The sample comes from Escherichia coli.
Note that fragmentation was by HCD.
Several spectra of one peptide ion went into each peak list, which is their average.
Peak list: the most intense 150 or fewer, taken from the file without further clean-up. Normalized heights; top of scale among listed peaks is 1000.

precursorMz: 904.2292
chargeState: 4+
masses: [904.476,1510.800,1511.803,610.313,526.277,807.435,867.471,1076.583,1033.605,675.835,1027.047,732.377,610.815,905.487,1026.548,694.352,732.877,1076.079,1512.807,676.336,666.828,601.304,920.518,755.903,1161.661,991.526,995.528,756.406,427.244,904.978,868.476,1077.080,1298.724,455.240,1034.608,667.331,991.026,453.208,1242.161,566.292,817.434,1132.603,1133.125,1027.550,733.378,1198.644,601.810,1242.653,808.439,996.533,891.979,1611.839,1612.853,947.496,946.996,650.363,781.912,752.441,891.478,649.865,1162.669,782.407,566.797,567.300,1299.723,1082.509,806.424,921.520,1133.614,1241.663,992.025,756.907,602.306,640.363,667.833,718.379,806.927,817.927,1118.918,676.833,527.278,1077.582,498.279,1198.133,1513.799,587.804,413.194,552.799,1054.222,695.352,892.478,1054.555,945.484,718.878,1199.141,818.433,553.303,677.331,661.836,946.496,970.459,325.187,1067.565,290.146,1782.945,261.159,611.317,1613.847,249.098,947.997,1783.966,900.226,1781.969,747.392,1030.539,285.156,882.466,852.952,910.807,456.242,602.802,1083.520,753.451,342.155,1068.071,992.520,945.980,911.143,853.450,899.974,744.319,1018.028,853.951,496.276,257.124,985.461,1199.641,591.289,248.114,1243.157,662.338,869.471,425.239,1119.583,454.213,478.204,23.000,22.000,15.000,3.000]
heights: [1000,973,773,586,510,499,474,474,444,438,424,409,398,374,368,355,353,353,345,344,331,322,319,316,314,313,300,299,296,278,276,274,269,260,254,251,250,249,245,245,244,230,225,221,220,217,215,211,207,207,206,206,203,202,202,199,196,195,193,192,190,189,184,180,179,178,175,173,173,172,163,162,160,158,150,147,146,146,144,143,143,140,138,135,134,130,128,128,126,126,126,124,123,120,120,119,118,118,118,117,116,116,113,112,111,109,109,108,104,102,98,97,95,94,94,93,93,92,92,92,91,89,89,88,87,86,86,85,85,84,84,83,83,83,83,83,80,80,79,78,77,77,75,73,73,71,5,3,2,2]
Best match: IFGHALIDQHSMIVAAQGLTPDHQLLLQIYDR
Est. probability: 99%
Formula: C163H257N45O46S; Calculated monoisotopic mass: 3612.8875 Da; Backbone bonds with an ion: 26 of 31; From protein: Uncharacterized acetyltransferase YdcK (ydcK, P76100); Organism: Escherichia coli; Residues the ladder does not order: I1-F2, G3-H4, P21-D22, D31-R32
Fragment assignments: 257.124 = internal-AQG, 261.159 = b2, 290.146 = y2, 342.155 = internal-FGH, 413.194 = internal-FGHA, 425.239 = b8-H2O(2+), 427.244 = a4, 453.208 = y3, 454.213 = y3 M+1, 455.240 = b4, 456.242 = b4 M+1, 478.204 = internal-PDHQ, 498.279 = a5, 526.277 = b5, 527.278 = b5 M+1, 566.292 = y4, 567.300 = y4 M+1, 591.289 = internal-PDHQL, 601.304 = b11-H2O(2+), 601.810 = b11-H2O(2+) M+1, 602.306 = b11-H2O(2+) M+2, 602.802 = b11-H2O(2+) M+3, 610.313 = b11(2+), 610.815 = b11(2+) M+1, 611.317 = b11(2+) M+2, 649.865 = y10(2+), 650.363 = y10(2+) M+1, 666.828 = b12-H2O(2+), 667.331 = b12-H2O(2+) M+1, 667.833 = b12-H2O(2+) M+2, 675.835 = b12(2+), 676.336 = b12(2+) M+1, 676.833 = b12(2+) M+2, 677.331 = b12(2+) M+3, 694.352 = y5, 695.352 = y5 M+1, 732.377 = b13(2+), 732.877 = b13(2+) M+1, 733.378 = b13(2+) M+2, 747.392 = y12-NH3(2+), 752.441 = b7, 753.451 = b7 M+1, 755.903 = y12(2+), 756.406 = y12(2+) M+1, 756.907 = y12(2+) M+2, 781.912 = b14(2+), 782.407 = b14(2+) M+1, 806.424 = y13(2+), 806.927 = y13(2+) M+1, 807.435 = y6, 808.439 = y6 M+1, 817.434 = b15(2+), 817.927 = b15(2+) M+1, 818.433 = b15(2+) M+2, 852.952 = b16(2+), 853.450 = b16(2+) M+1, 853.951 = b16(2+) M+2, 867.471 = b8, 868.476 = b8 M+1, 869.471 = b8 M+2, 882.466 = y15-H2O(2+), 891.478 = y15(2+), 891.979 = y15(2+) M+1, 892.478 = y15(2+) M+2, 899.974 = precursor-NH3(4+), 900.226 = precursor-NH3(4+) M+1, 920.518 = y7, 921.520 = y7 M+1, 945.484 = b18(2+), 945.980 = b18(2+) M+1, 946.496 = b18(2+) M+2, 946.996 = y16-NH3(2+), 947.496 = y16-NH3(2+) M+1, 947.997 = y16-NH3(2+) M+2, 991.026 = y17(2+), 991.526 = y17(2+) M+1, 992.025 = y17(2+) M+2, 992.520 = y17(2+) M+3, 995.528 = b9, 996.533 = b9 M+1, 1018.028 = y18-NH3(2+), 1026.548 = y18(2+), 1027.047 = y18(2+) M+1, 1027.550 = y18(2+) M+2, 1033.605 = y8, 1034.608 = y8 M+1, 1067.565 = y19-NH3(2+), 1068.071 = y19-NH3(2+) M+1, 1076.079 = y19(2+), 1076.583 = y19(2+) M+1, 1077.080 = y19(2+) M+2, 1077.582 = y19(2+) M+3, 1132.603 = b10, 1133.614 = b10 M+1, 1161.661 = y9, 1162.669 = y9 M+1, 1198.133 = y21(2+), 1198.644 = y21(2+) M+1, 1199.141 = y21(2+) M+2, 1199.641 = y21(2+) M+3, 1241.663 = y22(2+), 1242.161 = y22(2+) M+1, 1242.653 = y22(2+) M+2, 1243.157 = y22(2+) M+3, 1298.724 = y10, 1299.723 = y10 M+1, 1510.800 = y12, 1511.803 = y12 M+1, 1512.807 = y12 M+2, 1513.799 = y12 M+3, 1611.839 = y13, 1612.853 = y13 M+1, 1613.847 = y13 M+2, 1781.969 = y15, 1782.945 = y15 M+1, 1783.966 = y15 M+2